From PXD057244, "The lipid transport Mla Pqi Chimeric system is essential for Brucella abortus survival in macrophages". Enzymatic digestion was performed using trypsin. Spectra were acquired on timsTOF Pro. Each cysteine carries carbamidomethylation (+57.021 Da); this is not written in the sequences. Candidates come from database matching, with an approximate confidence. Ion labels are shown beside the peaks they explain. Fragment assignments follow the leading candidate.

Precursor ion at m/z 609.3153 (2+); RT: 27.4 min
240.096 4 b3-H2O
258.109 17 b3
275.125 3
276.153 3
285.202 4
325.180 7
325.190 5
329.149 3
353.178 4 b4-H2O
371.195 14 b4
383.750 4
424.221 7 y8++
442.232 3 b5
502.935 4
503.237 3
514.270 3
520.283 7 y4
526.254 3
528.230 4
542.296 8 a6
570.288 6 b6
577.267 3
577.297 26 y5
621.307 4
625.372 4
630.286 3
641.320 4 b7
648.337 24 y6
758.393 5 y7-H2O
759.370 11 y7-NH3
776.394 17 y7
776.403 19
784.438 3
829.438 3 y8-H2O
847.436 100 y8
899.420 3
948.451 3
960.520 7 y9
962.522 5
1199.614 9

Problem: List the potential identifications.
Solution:
* ADAIAQAGIEMK, 99%